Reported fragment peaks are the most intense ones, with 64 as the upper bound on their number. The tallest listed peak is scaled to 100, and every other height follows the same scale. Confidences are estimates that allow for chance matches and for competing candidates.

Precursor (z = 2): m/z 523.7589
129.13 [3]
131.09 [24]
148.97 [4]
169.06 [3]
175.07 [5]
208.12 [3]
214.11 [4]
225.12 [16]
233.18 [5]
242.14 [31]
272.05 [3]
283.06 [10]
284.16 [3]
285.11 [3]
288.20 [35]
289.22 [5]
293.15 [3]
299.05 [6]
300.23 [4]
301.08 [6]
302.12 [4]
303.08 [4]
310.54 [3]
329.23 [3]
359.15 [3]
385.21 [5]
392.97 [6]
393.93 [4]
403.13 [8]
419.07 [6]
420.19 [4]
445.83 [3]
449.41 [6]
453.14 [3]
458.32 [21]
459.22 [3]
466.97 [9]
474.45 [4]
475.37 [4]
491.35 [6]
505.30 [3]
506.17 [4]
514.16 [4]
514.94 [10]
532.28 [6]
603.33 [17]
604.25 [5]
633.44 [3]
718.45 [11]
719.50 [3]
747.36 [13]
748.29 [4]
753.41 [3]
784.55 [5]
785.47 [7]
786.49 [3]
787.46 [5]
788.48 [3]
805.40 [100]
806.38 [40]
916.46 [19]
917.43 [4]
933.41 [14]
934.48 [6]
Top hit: IQSDAEDLR
Conf.: secure
Next best: none in contention
Modified residues: none; Chemical formula: C42H71N13O18; Theoretical neutral mass: 1045.5040 Da; Precursor mass error: -0.7 ppm; Bonds covered: 7 of 8; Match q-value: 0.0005; Organism: Ruminiclostridium cellulolyticum
Labelled peaks: y1 +R (175.07) | y2 +L (288.20) | y4 +ED (532.28) | y5 +A (603.33) | y6 +D (718.45) | y7 +S (805.40) | y8 +Q (933.41) | b2 +IQ (242.14) | b3 +S (329.23) | y3-H2O (385.21) | y7-H2O (787.46) | y8-NH3 (916.46) | y8-H2O++ (458.32) | b2-NH3 (225.12) | a2 (214.11) | y3 or y7++ (403.13) | parent-H2O++ (514.94) | y5 iso1 (604.25) | y6 iso1 (719.50) | y7-H2O iso1 (788.48) | y7 iso1 (806.38) | y8-NH3 iso1 (917.43) | y8 iso1 (934.48)

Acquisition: The sample: organism: Ruminiclostridium cellulolyticum + Desulfovibrio vulgaris + Methanospirillum hungatei + Methanosaeta concilii; strain: H10 + Hildenborough + JF-1 + GP6; material: cells (quad-culture cell pellet); medium: modified VM medium with 10 g/L cellulose. The proteins were cleaved with trypsin. Recorded with HCD fragmentation (instrument: LTQ Orbitrap Elite). Fragment masses are of low resolution, good to about 0.5 m/z.